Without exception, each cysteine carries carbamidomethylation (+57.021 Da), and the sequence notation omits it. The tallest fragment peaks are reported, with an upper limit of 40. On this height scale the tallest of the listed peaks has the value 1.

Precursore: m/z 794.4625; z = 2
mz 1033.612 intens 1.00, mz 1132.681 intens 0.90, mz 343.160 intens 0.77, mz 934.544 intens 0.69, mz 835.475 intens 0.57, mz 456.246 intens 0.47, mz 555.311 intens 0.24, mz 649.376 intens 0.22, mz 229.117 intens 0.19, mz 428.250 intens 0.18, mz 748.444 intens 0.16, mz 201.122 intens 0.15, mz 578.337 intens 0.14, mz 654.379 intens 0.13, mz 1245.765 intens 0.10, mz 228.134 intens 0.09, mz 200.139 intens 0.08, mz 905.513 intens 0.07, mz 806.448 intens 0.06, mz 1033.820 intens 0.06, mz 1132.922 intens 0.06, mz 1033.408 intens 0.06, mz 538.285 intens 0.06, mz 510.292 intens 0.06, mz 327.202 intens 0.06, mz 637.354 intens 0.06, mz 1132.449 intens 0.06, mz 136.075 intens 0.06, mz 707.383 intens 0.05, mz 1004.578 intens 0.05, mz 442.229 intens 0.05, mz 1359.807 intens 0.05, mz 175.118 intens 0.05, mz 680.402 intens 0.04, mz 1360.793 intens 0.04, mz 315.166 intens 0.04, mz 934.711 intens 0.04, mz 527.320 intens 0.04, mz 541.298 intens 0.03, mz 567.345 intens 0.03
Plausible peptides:
#1 DLNIVVVSVAGAFRK, probability 99%
Modifications: none
Molecular formula: C72H122N20O20
Precursor mass error: -2.5 ppm
Share of listed intensity explained: 88%
Bond coverage: 9 of 14
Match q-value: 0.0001
Protein match: Atlastin-2 (Atl2, Q6PA06)
Location: 91-105
Measured neutral mass: 1586.910 Da
Matched peaks: 578.337 [y5], 649.376 [y6], 748.444 [y7], 835.475 [y8], 934.544 [y9], 1033.612 [y10], 1132.681 [y11], 1245.765 [y12], 1359.807 [y13], 680.402 [y13(2+)], 229.117 [b2], 343.160 [b3], 456.246 [b4], 555.311 [b5], 654.379 [b6], 538.285 [b5-17], 637.354 [b6-17], 201.122 [a2], 315.166 [a3], 428.250 [a4], 527.320 [a5], 200.139 [int(LN-28)], 228.134 [int(LN)], 327.202 [int(NIV)]

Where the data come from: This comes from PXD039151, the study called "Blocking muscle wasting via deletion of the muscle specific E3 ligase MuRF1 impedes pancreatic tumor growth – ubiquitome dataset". The sample was prepared from Mus musculus. Conditions of this sample: material: tibialis anterior muscle (pooled); extract: diGly (K-ε-GG) ubiquitin remnant peptide enrichment. Enzyme: trypsin. The instrument was Orbitrap Fusion Lumos, and the fragmentation method was HCD.